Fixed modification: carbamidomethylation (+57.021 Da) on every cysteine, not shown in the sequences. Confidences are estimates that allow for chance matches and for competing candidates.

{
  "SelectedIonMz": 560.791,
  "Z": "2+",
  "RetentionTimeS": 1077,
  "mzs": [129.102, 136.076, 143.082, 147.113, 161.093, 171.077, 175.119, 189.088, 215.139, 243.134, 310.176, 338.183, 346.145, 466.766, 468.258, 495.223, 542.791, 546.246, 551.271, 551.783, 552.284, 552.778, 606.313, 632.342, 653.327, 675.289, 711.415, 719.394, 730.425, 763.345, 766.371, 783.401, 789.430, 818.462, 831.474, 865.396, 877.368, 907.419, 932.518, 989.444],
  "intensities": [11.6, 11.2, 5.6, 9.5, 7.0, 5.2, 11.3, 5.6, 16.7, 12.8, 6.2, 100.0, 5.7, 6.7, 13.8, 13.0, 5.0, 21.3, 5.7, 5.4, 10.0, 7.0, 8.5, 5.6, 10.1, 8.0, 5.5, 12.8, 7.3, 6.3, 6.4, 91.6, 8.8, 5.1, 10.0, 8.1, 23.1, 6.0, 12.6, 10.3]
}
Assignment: RVPDSIDYR (confidence 0.98)
PTMs: none
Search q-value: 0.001
Source protein: Cathepsin K (Ctsk, P55097)
Protein's organism: Mus musculus
Order taken from the database: R1-D4, S5-D7
Labelled peaks: 338.183 y2+, 783.401 b7+, 468.258 b4+, 175.119 y1+, 136.076 immonium Y, 653.327 y5+, 552.284 precursor-NH3++, 766.371 b7-NH3+, 551.783 precursor-H2O++

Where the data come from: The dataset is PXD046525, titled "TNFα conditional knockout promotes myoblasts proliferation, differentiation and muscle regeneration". The sample analysed here came from Mus musculus. Experimental condition: material: primary myoblasts; genotype: floxed control (Tnf flox); time: 2 days differentiation; extract: nuclear protein fraction. Proteins were digested with trypsin. Run on Orbitrap Exploris 480, fragmented with HCD.